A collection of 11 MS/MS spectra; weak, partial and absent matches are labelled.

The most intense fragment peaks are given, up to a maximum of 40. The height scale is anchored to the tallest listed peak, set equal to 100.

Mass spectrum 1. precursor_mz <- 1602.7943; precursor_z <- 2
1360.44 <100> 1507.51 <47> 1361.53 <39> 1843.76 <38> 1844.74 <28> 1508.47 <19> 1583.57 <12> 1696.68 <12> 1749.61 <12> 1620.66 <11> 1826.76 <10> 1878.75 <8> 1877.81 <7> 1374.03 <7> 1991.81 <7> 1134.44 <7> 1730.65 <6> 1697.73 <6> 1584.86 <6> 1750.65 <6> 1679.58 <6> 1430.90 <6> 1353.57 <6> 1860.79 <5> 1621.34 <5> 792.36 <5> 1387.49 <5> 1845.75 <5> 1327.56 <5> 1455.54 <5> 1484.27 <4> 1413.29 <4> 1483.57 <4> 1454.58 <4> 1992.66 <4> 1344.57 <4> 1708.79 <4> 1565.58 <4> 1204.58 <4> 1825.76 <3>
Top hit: VMILPSVTDEQIQELFPEGAVDSVSMPSGK at M+1
Confidence in the match: 85%
Alternative assignments: none in contention
Mods: none | Explained intensity: 82% | Bonds covered: 8 of 29 | Protein match: 1-Cys peroxiredoxin (A0A7S5HGI6) | Protein positions: 183-212 | Protein's organism: Bemisia tabaci
Assignments: 792.36 [y8] | 1134.44 [y12] | 1360.44 [y14] | 1361.53 [y14 iso1] | 1374.03 [y26++] | 1454.58 [b13] | 1507.51 [y15] | 1508.47 [y15 iso1] | 1565.58 [b14-H2O] | 1583.57 [b14] | 1620.66 [y16] | 1696.68 [b15] | 1697.73 [b15 iso1] | 1749.61 [y17] | 1750.65 [y17 iso1] | 1825.76 [b16-H2O] | 1826.76 [b16-NH3] | 1843.76 [b16] | 1844.74 [b16 iso1] | 1860.79 [y18-NH3] | 1877.81 [y18] | 1878.75 [y18 iso1]

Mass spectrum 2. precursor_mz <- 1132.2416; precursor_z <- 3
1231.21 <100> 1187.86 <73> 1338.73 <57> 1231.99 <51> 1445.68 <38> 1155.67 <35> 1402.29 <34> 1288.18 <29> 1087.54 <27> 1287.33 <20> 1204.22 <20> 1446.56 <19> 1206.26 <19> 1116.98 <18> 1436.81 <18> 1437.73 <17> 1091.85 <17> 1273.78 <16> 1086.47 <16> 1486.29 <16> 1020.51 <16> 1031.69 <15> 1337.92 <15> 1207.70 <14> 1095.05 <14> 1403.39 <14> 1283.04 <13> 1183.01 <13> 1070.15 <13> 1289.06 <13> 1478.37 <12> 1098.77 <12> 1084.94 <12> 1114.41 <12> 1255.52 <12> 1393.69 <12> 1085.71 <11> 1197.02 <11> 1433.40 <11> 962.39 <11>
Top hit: IGLGYSQTISPGVTIYLSTQLDGQNFNQGGHK at M+1
Confidence in the match: 75%
Alternative assignments: none in contention
Assignments: 1020.51 [b10] | 1086.47 [y10] | 1183.01 [b23++] | 1187.86 [y22++] | 1231.21 [y23++] | 1273.78 [b13] | 1402.29 [y26++] | 1445.68 [y27++]

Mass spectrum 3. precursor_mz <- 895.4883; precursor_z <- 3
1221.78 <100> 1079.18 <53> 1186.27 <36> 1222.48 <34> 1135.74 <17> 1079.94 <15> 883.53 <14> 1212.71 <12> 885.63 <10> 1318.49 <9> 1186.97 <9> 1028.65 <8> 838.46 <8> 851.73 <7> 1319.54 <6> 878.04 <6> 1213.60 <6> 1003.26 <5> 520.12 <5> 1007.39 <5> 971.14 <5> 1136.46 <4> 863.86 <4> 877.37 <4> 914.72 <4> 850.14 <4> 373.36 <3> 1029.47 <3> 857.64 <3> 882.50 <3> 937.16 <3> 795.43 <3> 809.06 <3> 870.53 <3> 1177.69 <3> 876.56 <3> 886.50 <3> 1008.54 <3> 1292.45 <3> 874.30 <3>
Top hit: LQATITDLELSLDVANKNNLELQK at M+1
Confidence in the match: 80%
Alternative assignments: LQ[Deamidated]ATITDLELSLDVANKNNLELQK (confidence 5%)
Protein match: Myosin tail domain-containing protein (BEMITA_LOCUS10627, A0A9P0ADE7) | Protein positions: 298-321 | Protein's organism: Bemisia tabaci
Assignments, assuming the first: 838.46 [b8-H2O] | 857.64 [y23+++] | 914.72 [y16++] | 1028.65 [y18++] | 1079.18 [y19++] | 1135.74 [y20++] | 1186.27 [y21++] | 1212.71 [y22-H2O++] | 1221.78 [y22++]

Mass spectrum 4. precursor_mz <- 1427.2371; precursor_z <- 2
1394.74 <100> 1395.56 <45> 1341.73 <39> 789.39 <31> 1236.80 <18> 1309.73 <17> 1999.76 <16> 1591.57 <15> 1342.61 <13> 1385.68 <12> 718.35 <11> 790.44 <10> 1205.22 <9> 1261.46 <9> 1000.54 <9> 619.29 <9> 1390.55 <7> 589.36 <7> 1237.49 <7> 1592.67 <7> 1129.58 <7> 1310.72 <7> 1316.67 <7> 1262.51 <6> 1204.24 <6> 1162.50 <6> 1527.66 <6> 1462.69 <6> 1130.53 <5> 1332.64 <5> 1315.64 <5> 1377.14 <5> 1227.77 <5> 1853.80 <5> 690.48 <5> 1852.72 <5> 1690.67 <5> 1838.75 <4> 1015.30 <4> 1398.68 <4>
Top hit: VAPIHAEAPEFVEM[Oxidation]SVEQEILVTGIK at M+1
Confidence in the match: 90%
Alternative assignments: none in contention
Mods: oxidation on M14 | Explained intensity: 42% | Bonds covered: 12 of 25 | Protein match: ATP synthase subunit beta (BEMITA_LOCUS2140, A0A9P0A2J4) | Protein positions: 155-180 | Protein's organism: Bemisia tabaci
Assignments: 589.36 [b6] | 690.48 [a7] | 718.35 [b7] | 789.39 [b8] | 790.44 [b8 iso1] | 1000.54 [y9] | 1129.58 [y10] | 1130.53 [y10 iso1] | 1162.50 [b11] | 1227.77 [y22-H2O++] | 1236.80 [y22++] | 1261.46 [b12] | 1262.51 [b12 iso1] | 1315.64 [y12] | 1332.64 [y24-H2O++] | 1341.73 [y24++] | 1377.14 [y25++] | 1390.55 [b13] | 1462.69 [y13] | 1852.72 [b17] | 1853.80 [b17 iso1]

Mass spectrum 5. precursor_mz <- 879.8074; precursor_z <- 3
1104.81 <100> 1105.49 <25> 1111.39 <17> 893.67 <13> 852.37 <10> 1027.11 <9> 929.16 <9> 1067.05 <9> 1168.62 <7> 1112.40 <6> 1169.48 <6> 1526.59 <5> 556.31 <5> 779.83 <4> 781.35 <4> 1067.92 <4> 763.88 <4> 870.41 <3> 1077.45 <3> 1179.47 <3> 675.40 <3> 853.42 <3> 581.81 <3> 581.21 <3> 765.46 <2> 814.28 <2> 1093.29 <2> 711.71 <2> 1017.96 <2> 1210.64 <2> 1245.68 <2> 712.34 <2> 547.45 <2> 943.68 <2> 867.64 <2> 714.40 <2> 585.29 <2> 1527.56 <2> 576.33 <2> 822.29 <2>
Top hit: VAAN[Deamidated]DLPVAPAGPGPVVPAETPEVVAAK
Confidence in the match: 80%
Alternative assignments: none in contention
Assignments: 556.31 [y11++] | 585.29 [b6] | 714.40 [b16++] | 763.88 [b17++] | 781.35 [b8] | 814.28 [y8] | 852.37 [b9] | 853.42 [b9 iso1] | 893.67 [y19++] | 929.16 [y20++] | 1017.96 [y22-H2O++] | 1027.11 [y22++] | 1067.05 [b23-H2O++] | 1077.45 [b12] | 1111.39 [y11] | 1112.40 [y11 iso1] | 1526.59 [b17] | 1527.56 [b17 iso1]

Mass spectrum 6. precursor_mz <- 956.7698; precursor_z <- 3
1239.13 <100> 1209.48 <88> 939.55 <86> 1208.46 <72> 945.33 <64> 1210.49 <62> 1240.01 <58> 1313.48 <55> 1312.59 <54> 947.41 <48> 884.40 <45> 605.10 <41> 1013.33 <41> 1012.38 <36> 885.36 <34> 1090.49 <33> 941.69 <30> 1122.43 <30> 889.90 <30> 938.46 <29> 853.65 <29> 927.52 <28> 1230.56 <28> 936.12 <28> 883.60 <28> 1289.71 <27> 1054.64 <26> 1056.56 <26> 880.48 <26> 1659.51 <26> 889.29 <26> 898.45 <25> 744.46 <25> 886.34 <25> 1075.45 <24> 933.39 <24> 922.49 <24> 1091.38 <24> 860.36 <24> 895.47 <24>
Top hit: LVADTFNSIEGM[Oxidation]SC[Trioxidation]QPVQGAMYAFPK
Confidence in the match: 35%
Alternative assignments: none in contention
Assignments: 744.46 [y13++] | 884.40 [y8] | 889.90 [y16++] | 933.39 [a9] | 1012.38 [y9] | 1054.64 [y19++] | 1090.49 [b10] | 1091.38 [b10 iso1] | 1122.43 [b21++] | 1208.46 [y11] | 1230.56 [b23-H2O++] | 1313.48 [b24++]

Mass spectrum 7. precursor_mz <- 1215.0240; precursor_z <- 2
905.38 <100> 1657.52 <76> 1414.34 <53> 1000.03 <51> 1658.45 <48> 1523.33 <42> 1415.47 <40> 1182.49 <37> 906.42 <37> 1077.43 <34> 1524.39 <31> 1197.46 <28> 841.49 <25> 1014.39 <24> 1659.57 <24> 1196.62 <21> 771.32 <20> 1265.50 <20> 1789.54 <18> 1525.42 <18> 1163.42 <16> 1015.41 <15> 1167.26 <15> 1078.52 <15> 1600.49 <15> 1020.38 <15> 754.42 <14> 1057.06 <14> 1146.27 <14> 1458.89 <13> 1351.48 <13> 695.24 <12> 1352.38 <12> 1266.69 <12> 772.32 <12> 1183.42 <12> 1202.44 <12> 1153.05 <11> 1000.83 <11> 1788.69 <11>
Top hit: WENPLMGWC[Methylthio]STGDPLSNM[Oxidation]SLK at M+1
Confidence in the match: 99%
Alternative assignments: none in contention
Mods: methylthio (MMTS) blocking on C9 and oxidation on M18 | Explained intensity: 76% | Bonds covered: 11 of 20 | Protein match: NADH dehydrogenase [ubiquinone] iron-sulfur protein 4, mitochondrial (BEMITA_LOCUS2985, A0A9P0A5F4) | Protein positions: 117-137 | Protein's organism: Bemisia tabaci
Assignments: 695.24 [y6] | 754.42 [b6-NH3] | 771.32 [b6] | 772.32 [b6 iso1] | 905.38 [y8] | 906.42 [y8 iso1] | 1000.03 [y18++] | 1014.39 [b8] | 1015.41 [b8 iso1] | 1020.38 [y9] | 1057.06 [y19++] | 1077.43 [y10] | 1078.52 [y10 iso1] | 1146.27 [b9-NH3] | 1163.42 [b9] | 1265.50 [y12] | 1266.69 [y12 iso1] | 1351.48 [b11] | 1352.38 [b11 iso1] | 1414.34 [y13] | 1415.47 [y13 iso1] | 1523.33 [b13] | 1524.39 [b13 iso1] | 1600.49 [y14] | 1657.52 [y15] | 1658.45 [y15 iso1] | 1788.69 [y16]

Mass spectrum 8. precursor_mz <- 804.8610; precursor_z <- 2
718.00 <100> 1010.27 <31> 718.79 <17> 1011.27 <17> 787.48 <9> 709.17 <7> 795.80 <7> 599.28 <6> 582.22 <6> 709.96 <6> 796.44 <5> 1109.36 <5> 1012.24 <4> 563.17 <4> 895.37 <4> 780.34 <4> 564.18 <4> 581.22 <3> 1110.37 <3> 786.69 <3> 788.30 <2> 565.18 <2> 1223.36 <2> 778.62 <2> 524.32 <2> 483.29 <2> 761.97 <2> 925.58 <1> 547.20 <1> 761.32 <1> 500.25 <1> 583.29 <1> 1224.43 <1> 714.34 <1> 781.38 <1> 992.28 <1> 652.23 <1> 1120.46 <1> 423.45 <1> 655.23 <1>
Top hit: SSPNNVN[Deamidated]DQQTFEK
Confidence in the match: 98%
Alternative assignments: none in contention
Mods: deamidation on N7 | Precursor mass error: +0.7 ppm | Explained intensity: 71% | Bonds covered: 7 of 13
Assignments: 524.32 [y4] | 581.22 [b6-H2O] | 582.22 [b6-NH3] | 583.29 [b6-NH3 iso1] | 599.28 [b6] | 718.00 [y12++] | 780.34 [y6] | 781.38 [y6 iso1] | 795.80 [prec-H2O++] | 895.37 [y7] | 1010.27 [y8] | 1011.27 [y8 iso1] | 1109.36 [y9] | 1110.37 [y9 iso1] | 1223.36 [y10] | 1224.43 [y10 iso1]

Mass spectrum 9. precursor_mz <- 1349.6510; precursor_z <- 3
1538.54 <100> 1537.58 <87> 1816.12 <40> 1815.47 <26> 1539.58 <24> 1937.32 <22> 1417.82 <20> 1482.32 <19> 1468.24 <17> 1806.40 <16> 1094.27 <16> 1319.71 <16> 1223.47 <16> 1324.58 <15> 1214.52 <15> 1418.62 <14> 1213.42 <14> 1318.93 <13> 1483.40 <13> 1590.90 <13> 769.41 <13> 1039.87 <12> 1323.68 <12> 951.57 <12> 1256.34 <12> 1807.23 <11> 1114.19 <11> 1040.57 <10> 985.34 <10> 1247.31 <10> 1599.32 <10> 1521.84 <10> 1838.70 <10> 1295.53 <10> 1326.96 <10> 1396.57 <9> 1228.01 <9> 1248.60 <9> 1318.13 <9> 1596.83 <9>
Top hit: NFGVPNNEIQ[Deamidated]VAQGSYSYTGPDGIPVQVTYVADEGGFR
Confidence in the match: 15%
Alternative assignments: NFGVPNNEIQVAQGSYSYTGPDGIPVQVTYVADEGGFR at M+1 (confidence 15%); NFGVPNN[Deamidated]EIQVAQGSYSYTGPDGIPVQVTYVADEGGFR (confidence 10%); NFGVPN[Deamidated]NEIQVAQGSYSYTGPDGIPVQVTYVADEGGFR (confidence 10%)
Assignments, assuming the first: 769.41 [y14++] | 985.34 [b9] | 1039.87 [y20++] | 1114.19 [y10 or b10] | 1213.42 [y11 or b11] | 1318.13 [y25++] | 1417.82 [y27++ or b27++] | 1537.58 [y14] | 1538.54 [b15-H2O] | 1599.32 [b30++] | 1806.40 [b34++ or y34-H2O++] | 1815.47 [y34++] | 1937.32 [b37++]

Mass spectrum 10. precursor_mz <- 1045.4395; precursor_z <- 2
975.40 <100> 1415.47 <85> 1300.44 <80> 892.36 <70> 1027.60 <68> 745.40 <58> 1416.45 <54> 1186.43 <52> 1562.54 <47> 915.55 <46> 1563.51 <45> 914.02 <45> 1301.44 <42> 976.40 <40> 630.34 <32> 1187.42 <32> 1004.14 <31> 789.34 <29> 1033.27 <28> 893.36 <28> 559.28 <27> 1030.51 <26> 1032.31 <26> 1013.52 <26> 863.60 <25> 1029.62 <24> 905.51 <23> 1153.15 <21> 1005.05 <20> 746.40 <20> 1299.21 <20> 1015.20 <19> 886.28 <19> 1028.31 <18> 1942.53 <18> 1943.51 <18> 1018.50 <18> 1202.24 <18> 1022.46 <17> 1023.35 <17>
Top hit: MMTYFDNFFM[Oxidation]DANNAIK at M+1
Confidence in the match: 65%
Alternative assignments: MMTYFDN[Deamidated]FFM[Oxidation]DANNAIK (confidence 20%)
Assignments, assuming the first: 559.28 [y5] | 630.34 [y6] | 745.40 [y7] | 746.40 [y7 iso1] | 789.34 [b6] | 863.60 [y14++] | 886.28 [b7-NH3] | 892.36 [y8] | 893.36 [y8 iso1] | 914.02 [y15++] | 1022.46 [y9-NH3 or a8] | 1032.31 [b8-H2O] | 1033.27 [b8-NH3] | 1186.43 [y10] | 1187.42 [y10 iso1] | 1300.44 [y11] | 1301.44 [y11 iso1] | 1415.47 [y12] | 1416.45 [y12 iso1] | 1562.54 [y13] | 1563.51 [y13 iso1] | 1942.53 [b16] | 1943.51 [b16 iso1]

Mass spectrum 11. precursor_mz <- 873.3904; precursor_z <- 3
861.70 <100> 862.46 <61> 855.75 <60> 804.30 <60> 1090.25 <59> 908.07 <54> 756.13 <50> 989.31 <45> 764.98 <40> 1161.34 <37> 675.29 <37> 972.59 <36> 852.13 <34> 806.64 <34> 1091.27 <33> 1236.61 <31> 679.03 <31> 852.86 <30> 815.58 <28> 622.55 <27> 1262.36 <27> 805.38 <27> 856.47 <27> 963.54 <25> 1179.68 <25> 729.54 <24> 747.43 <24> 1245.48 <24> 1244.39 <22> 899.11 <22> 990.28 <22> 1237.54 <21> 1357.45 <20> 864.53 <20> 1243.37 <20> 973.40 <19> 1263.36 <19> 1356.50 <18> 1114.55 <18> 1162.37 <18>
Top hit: GHLDNISNNMFLTATNAEN[Ammonia-loss]GEMNK
Confidence in the match: 25%
Alternative assignments: GHLDNISNNMFLTATNAENGEMN[Ammonia-loss]K (confidence 15%)
Assignments, assuming the first: 622.55 [b11++ or y12-H2O++] | 675.29 [y6] | 679.03 [b12++] | 729.54 [b13++] | 764.98 [b14++] | 804.30 [y7] | 805.38 [y7 iso1] | 815.58 [b15++] | 899.11 [b17-H2O++] | 908.07 [b17++] | 963.54 [b18-H2O++] | 972.59 [b18++] | 989.31 [y9] | 990.28 [y9 iso1] | 1090.25 [y10] | 1091.27 [y10 iso1] | 1161.34 [y11] | 1162.37 [y11 iso1] | 1179.68 [b22++] | 1236.61 [b23++] | 1243.37 [b11] | 1244.39 [y12-H2O] | 1262.36 [y12] | 1263.36 [y12 iso1] | 1356.50 [b12]

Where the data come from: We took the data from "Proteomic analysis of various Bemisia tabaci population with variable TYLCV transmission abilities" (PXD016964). Organism of origin: Bemisia tabaci. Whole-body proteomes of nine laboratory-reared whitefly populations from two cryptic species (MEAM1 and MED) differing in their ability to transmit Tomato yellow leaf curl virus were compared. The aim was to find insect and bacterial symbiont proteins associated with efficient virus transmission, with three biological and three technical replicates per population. Conditions of this sample: material: whole adult insects; medium: cotton seedlings. The digestion used trypsin. Measured on LTQ Orbitrap Velos. Fragment tolerance: 0.5 m/z.